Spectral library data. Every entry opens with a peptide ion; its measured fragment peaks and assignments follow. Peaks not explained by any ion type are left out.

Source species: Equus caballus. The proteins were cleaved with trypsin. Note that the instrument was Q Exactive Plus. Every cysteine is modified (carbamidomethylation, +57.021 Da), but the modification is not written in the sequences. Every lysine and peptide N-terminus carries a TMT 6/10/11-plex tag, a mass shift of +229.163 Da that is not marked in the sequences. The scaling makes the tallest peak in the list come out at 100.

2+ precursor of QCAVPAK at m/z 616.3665
BEGIN PEAKS
101.071 = 5 immonium Q
133.043 = 6 immonium C(cam)
230.170 = 100 tag ion
330.234 = 13 a1
331.143 = 3 int(CAV)
358.229 = 23 b1
376.276 = 26 y1
447.313 = 3 y2
490.264 = 5 a2
518.256 = 15 b2
544.365 = 69 y3
561.299 = 13 a3
589.295 = 35 b3
607.857 = 5 precursor-NH3^2+
643.438 = 7 y4
660.372 = 11 a4
688.364 = 34 b4
714.471 = 3 y5
856.460 = 3 b6
874.499 = 7 y6
END PEAKS
Confidence: high, 99%

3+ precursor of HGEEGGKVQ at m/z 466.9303
BEGIN PEAKS
101.071 = 7 immonium Q
102.055 = 24 immonium E
110.071 = 40 immonium H
147.076 = 41 y1
184.118 = 33 b1^2+
212.628 = 11 b2^2+
230.170 = 100 tag ion
246.144 = 8 y2
277.150 = 18 b3^2+
339.237 = 8 a1
341.671 = 15 b4^2+
367.228 = 21 b1
370.182 = 10 b5^2+
389.686 = 5 b6-H2O^2+
424.250 = 14 b2
472.311 = 22 int(GGK)
553.290 = 12 b3
571.375 = 7 int(GGKV)
577.321 = 38 b7^2+
601.348 = 6 int(EGGK)
626.856 = 7 b8^2+
717.441 = 11 y5
END PEAKS
Confidence: high, 99%

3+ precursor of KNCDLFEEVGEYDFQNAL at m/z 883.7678
BEGIN PEAKS
101.071 = 15 immonium Q
102.055 = 12 immonium E
120.081 = 100 immonium F
136.075 = 56 immonium Y
158.093 = 6 int(NA-CO)
186.087 = 12 int(NA)
187.071 = 16 int(GE)
230.170 = 43 tag ion
243.107 = 8 int(QN)
276.134 = 8 int(FQ)
488.768 = 39 b4^2+
545.307 = 25 b5^2+
618.841 = 25 b6^2+
683.365 = 41 b7^2+
747.886 = 70 b8^2+
788.409 = 7 b9-H2O^2+
797.418 = 22 b9^2+
797.917 = 25 b9^2+ isotope
825.930 = 31 b10^2+
890.459 = 26 b11^2+
890.955 = 32 b11^2+ isotope
971.968 = 6 b12^2+
1029.494 = 32 b13^2+
1103.025 = 7 b14^2+
END PEAKS
Confidence: high, 99%

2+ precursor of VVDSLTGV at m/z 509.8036
BEGIN PEAKS
118.086 = 31 y1
157.097 = 7 y2-H2O
175.107 = 42 y2
230.170 = 100 tag ion
276.155 = 9 y3
301.243 = 13 a1
329.238 = 26 b1
428.308 = 13 b2
543.333 = 74 b3
602.370 = 8 a4
612.354 = 18 b4-H2O
630.364 = 83 b4
715.459 = 14 a5
725.441 = 6 b5-H2O
743.448 = 26 b5
826.487 = 4 b6-H2O
844.497 = 9 b6
901.515 = 4 b7
END PEAKS
Confidence: high, 99%

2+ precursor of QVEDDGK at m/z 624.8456
BEGIN PEAKS
230.170 = 100 tag ion
330.233 = 18 a1
358.228 = 47 b1
376.276 = 10 y1
429.302 = 5 a2
433.297 = 57 y2
457.297 = 13 b2
548.324 = 17 y3
586.342 = 10 b3
615.838 = 3 precursor-H2O^2+
616.332 = 8 precursor-NH3^2+
663.349 = 8 y4
701.365 = 16 b4
774.382 = 3 y5-H2O
792.392 = 15 y5
816.392 = 25 b5
873.418 = 4 b6
891.454 = 19 y6
END PEAKS
Confidence: high, 99%

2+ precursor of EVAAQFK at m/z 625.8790
BEGIN PEAKS
101.071 = 5 immonium Q
102.055 = 4 immonium E
120.081 = 6 immonium F
230.170 = 100 tag ion
331.216 = 14 a1
359.211 = 29 b1
376.275 = 27 y1
430.288 = 8 a2
458.281 = 13 b2
523.343 = 11 y2
529.313 = 14 b3
600.355 = 13 b4
616.873 = 5 precursor-H2O^2+
651.399 = 5 y3
722.439 = 7 y4
728.412 = 13 b5
793.478 = 9 y5
875.484 = 5 b6
892.542 = 8 y6
END PEAKS
Confidence: high, 99%